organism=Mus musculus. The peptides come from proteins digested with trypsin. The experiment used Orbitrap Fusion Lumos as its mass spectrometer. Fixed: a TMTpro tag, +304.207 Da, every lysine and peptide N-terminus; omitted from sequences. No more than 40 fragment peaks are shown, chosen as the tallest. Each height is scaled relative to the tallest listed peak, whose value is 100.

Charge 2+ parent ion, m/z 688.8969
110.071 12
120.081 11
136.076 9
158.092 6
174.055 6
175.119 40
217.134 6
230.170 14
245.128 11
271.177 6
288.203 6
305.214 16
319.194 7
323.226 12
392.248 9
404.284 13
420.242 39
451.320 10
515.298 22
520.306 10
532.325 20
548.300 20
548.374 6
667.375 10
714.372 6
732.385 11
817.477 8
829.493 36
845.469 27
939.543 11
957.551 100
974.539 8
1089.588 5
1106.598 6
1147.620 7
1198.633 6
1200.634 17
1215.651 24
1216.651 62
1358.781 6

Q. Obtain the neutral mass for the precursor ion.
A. 1375.779 Da, i.e. (m/z − 1.00728) × 2.

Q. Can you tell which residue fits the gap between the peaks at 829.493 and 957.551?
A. Difference 128.058, in line with glutamine (Q) (residue mass 128.059).

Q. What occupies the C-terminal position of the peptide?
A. Arginine (R)

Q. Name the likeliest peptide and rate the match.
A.
  DQPSLPFIR - 99%

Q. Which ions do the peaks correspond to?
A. {"Imm-F": 120.08, "y1-NH3": 158.09, "y1": 175.12, "internal-PF-CO": 217.13, "internal-PF": 245.13, "y2-NH3": 271.18, "y2": 288.20, "whole tag": 305.21, "a1": 392.25, "b1": 420.24, "y4-NH3": 515.30, "a2": 520.31, "y4": 532.33, "b2": 548.30, "b4-H2O": 714.37, "b4": 732.39, "a5": 817.48, "y7": 829.49, "b5": 845.47, "y8-H2O": 939.54, "y8": 957.55, "b7": 1089.59}

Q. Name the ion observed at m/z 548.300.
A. At m/z 548.300: b2, corresponding to the first 2 residues (DQ), charge 1+.

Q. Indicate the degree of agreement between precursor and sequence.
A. The expected m/z is 688.8965, making the error +0.6 ppm.

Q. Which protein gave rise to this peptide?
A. LIM domain only 7 (Lmo7, F6VG99), residues 1004 to 1012.

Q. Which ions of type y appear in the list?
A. y1, y2, y4, y7 and y8.